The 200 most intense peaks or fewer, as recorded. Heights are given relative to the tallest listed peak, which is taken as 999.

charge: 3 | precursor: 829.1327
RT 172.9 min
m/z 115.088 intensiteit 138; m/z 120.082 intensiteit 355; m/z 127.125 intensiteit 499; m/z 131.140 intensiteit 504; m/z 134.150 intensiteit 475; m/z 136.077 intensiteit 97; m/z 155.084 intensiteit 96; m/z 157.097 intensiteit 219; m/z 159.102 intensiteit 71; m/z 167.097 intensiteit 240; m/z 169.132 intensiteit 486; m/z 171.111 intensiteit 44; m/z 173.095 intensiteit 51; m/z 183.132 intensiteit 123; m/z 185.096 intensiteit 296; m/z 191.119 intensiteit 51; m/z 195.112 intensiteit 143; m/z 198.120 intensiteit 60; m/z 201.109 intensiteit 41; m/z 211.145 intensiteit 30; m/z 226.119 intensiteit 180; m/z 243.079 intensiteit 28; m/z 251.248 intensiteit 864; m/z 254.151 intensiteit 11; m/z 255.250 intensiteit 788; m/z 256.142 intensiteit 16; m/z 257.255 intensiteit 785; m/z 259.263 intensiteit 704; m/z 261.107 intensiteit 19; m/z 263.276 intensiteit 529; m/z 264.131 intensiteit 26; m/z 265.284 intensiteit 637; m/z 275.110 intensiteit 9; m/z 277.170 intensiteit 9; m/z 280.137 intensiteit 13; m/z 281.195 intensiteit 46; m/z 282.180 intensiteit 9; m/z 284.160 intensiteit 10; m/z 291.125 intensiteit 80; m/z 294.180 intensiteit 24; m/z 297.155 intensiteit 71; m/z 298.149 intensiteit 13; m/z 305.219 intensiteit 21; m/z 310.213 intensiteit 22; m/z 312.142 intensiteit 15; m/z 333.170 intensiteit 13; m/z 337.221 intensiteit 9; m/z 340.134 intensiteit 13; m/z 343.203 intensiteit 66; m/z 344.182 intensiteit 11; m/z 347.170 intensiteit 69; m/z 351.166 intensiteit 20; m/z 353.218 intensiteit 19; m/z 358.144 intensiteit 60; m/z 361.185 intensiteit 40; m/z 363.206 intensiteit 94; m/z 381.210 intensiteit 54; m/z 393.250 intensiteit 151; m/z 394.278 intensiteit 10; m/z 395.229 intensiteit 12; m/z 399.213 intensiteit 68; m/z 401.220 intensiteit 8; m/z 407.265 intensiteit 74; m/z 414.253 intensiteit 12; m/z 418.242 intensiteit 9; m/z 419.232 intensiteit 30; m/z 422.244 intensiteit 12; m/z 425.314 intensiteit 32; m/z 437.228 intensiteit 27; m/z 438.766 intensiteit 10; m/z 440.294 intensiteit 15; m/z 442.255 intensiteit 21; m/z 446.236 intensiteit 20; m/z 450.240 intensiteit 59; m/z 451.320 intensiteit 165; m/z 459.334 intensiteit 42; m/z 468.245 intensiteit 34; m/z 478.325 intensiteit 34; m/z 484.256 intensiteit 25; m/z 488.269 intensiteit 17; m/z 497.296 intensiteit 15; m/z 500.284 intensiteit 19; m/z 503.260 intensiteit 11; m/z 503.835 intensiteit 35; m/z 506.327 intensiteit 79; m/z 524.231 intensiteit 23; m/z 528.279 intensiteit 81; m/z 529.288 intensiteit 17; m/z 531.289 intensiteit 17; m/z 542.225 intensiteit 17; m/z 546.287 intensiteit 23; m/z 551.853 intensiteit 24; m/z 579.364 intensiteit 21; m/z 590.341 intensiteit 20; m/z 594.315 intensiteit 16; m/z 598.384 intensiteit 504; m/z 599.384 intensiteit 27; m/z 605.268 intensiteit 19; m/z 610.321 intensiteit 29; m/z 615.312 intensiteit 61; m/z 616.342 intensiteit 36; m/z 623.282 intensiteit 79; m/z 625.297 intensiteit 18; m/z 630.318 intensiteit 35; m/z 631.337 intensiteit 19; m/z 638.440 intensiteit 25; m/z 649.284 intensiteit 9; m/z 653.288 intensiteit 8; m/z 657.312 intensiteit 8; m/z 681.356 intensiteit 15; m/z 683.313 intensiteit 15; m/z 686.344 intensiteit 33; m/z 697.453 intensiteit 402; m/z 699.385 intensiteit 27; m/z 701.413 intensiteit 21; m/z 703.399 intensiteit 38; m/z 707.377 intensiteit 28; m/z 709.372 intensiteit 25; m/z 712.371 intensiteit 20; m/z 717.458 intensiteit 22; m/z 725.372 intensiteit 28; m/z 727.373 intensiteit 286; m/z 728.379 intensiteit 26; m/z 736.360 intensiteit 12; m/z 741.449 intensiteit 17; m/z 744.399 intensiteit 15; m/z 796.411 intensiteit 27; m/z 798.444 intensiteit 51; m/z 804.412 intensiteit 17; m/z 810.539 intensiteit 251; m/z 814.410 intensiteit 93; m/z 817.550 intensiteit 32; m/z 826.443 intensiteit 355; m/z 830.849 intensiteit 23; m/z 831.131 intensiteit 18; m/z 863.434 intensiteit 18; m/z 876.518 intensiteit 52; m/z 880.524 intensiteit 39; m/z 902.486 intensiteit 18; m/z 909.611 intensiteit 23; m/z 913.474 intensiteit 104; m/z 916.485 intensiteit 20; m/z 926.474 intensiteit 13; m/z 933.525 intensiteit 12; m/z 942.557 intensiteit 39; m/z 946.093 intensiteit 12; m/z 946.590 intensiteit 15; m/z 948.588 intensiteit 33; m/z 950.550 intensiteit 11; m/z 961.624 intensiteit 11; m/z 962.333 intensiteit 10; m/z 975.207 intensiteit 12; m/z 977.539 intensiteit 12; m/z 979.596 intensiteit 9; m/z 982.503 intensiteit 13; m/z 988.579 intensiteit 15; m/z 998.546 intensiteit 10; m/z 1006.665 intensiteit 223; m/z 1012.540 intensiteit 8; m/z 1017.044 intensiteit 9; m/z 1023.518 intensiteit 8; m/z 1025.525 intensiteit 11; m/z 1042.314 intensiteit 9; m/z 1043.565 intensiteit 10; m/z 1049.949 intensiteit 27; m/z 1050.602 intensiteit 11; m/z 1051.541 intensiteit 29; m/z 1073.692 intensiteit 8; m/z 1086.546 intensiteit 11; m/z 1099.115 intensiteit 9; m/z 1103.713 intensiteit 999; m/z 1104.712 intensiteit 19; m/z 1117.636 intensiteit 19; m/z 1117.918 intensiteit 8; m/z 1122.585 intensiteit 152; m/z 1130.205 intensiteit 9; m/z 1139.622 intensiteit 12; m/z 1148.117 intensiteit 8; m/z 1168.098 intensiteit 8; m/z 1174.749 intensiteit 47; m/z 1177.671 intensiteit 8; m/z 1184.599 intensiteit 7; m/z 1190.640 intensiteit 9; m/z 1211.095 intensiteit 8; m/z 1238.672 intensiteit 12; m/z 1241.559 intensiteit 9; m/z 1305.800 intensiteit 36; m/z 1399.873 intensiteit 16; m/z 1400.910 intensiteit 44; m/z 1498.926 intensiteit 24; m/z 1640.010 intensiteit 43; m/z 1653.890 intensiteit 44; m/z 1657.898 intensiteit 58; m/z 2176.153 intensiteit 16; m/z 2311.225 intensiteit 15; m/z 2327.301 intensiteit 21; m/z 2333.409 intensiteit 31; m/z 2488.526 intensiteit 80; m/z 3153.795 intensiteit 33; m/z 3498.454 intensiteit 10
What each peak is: 451.320 is y1, 598.384 is y2, 697.453 is y3, 810.539 is y4, 909.611 is y5, 1006.665 is y6, 503.835 is y6^2, 1103.713 is y7, 1174.749 is y8, 1399.873 is y10, 1498.926 is y11, 358.144 is b3, 542.225 is b5, 579.364 is y8-NH3^2, 741.449 is y11-NH3^2, 243.079 is b2-H2O, 340.134 is b3-H2O, 623.282 is b6-H2O, 284.160 is int. PSV, 294.180 is int. PPV, 297.155 is int. PQA, 310.213 is int. PVL, 347.170 is int. FAQ, 381.210 is int. PPSV, 407.265 is int. PPVL, 446.236 is int. VFAQ, 528.279 is int. PPSVF, 120.082 is Imm-F, 127.125 is reporter ion, 131.140 is reporter ion, 134.150 is reporter ion, 599.384 is y2 M+1, 1104.712 is y7 M+1
ID: (+42.01)-MSPPSVFAQVPQAPPVLVFK(+304.21) - secure
Modified residues: acetylation on the N-terminus and a TMTpro tag on K20; Elemental formula: C112[13C]7H186N24[15N]2O29S; Matched intensity: 32%; Bond coverage: 12 of 19; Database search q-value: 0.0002; Taxon: Cricetulus griseus; Observed mass: 2484.376 Da

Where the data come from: Species: Cricetulus griseus. The sample: run type: fraction series; strain: CHO-K1 GS; material: cells; extract: tryptic peptides, high pH reversed-phase fraction; fraction: fraction 4. The proteins underwent trypsin digestion. The mass spectrometer used for acquisition was timsTOF Pro.